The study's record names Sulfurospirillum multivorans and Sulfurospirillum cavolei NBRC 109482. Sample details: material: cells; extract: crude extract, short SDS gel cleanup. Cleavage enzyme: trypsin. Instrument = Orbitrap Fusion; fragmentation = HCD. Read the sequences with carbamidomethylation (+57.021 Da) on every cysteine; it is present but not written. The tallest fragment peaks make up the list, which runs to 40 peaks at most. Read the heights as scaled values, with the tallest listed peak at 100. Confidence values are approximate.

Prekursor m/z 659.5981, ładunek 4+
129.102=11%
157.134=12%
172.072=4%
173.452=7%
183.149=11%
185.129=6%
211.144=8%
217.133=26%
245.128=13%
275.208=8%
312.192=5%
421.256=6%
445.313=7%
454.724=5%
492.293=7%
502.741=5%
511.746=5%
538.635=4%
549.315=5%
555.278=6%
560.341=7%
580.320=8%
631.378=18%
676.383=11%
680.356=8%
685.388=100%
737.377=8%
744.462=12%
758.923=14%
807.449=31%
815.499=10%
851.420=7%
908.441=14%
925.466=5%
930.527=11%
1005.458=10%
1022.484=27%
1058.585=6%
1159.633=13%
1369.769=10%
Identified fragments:
* 129.102 = y1-H2O
* 157.134 = a2
* 172.072 = internal-GN
* 183.149 = internal-PL-CO
* 185.129 = b2
* 211.144 = internal-PL
* 217.133 = internal-PF-CO
* 245.128 = internal-PF
* 275.208 = y2
* 312.192 = internal-PLT
* 421.256 = b4
* 445.313 = y4
* 454.724 = b10++
* 492.293 = b5
* 502.741 = b11-H2O++
* 511.746 = b11++
* 538.635 = y15+++
* 549.315 = b6
* 555.278 = internal-PLTQD
* 560.341 = y5
* 580.320 = y11++
* 631.378 = y6
* 676.383 = y13-H2O++
* 680.356 = b7
* 685.388 = y13++
* 737.377 = b8
* 744.462 = y7
* 758.923 = y14++
* 807.449 = y15++
* 815.499 = y8
* 851.420 = b9
* 908.441 = b10
* 930.527 = y9
* 1005.458 = b11-NH3
* 1022.484 = b11
* 1058.585 = y10
* 1159.633 = y11
* 1369.769 = y13
Interpretation: AIVHAGMGNGNPFPLTQDALADAVKK [high]
Formula: C116H187N33O35S
Share of listed intensity explained: 98%
Cleavages seen: 20 of 25